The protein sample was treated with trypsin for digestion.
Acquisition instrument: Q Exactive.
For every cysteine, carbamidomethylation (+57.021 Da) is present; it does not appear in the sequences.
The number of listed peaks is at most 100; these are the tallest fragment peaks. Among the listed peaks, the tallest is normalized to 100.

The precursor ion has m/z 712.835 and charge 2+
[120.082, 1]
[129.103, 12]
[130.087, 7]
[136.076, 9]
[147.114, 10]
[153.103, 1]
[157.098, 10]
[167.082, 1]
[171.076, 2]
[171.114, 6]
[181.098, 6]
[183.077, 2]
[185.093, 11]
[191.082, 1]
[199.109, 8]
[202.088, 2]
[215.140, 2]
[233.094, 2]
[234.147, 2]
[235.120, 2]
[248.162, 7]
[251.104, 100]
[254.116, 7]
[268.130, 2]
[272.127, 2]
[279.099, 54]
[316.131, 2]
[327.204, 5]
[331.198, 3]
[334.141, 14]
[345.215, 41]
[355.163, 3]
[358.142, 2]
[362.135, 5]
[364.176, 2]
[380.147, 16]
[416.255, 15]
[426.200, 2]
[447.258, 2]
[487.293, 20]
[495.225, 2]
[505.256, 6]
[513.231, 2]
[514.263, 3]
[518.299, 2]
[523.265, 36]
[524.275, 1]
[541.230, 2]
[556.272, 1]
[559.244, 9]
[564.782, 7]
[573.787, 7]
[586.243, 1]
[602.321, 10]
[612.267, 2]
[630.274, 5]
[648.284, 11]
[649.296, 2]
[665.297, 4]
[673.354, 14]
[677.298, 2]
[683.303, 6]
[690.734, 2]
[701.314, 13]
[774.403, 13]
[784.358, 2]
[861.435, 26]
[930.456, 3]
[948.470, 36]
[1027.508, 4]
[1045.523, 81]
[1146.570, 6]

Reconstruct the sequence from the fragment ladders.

The 2+ precursor ion, m/z 712.835, has neutral mass 1423.655 Da.

Here is the y series, read from the C-terminus and starting from water plus a proton (19.018):
y1 147.114: +128.096 = K
y2 248.162: +101.048 = T
y3 345.215: +97.053 = P
y4 416.255: +71.040 = A
y5 487.293: +71.038 = A
y6 602.321: +115.028 = D
y7 673.354: +71.033 = A
y8 774.403: +101.049 = T
y9 861.435: +87.032 = S
y10 948.470: +87.035 = S
y11 1045.523: +97.053 = P
y12 1146.570: +101.047 = T
Subtracting the last y ion from MH+: 278.09 = maybe D + Y, or F + M, or M + M(+15.99); order not shown

For the b series, read from the N-terminus and start from a proton (1.007):
b2 279.099: +278.092 = maybe D + Y, or F + M, or M + M(+15.99); order not shown
b3 380.147: +101.048 = T

From these steps alone: [278.092]TPSSTADAAPTK.

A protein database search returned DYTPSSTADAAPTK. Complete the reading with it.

- DY: calculated 278.090, observed 278.092
Whole peptide: calculated 1423.647 Da, measured 1423.655.

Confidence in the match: 99%
Ions assigned: 251.104 is a2, 1045.523 is y11, 279.099 is b2, 345.215 is y3, 523.265 is y11²⁺, 948.470 is y10, 861.435 is y9, 487.293 is y5, 380.147 is b3, 416.255 is y4, 673.354 is y7, 774.403 is y8, 129.103 is y1-H2O, 185.093 is PS internal, 147.114 is y1, 602.321 is y6, 157.098 is PS-CO internal, 136.076 is Y immonium, 199.109 is TP internal, 573.787 is y12²⁺, 564.782 is y12-H2O²⁺, 130.087 is y1-NH3, 254.116 is PSS-H2O internal, 248.162 is y2, 1146.570 is y12, 171.114 is TP-CO internal, 181.098 is TP-H2O internal, 327.204 is y3-H2O, 362.135 is b3-H2O, 1027.508 is y11-H2O, 514.263 is y11-H2O²⁺, 930.456 is y10-H2O, 355.163 is DAAP internal, 272.127 is PSS internal, 167.082 is PS-H2O internal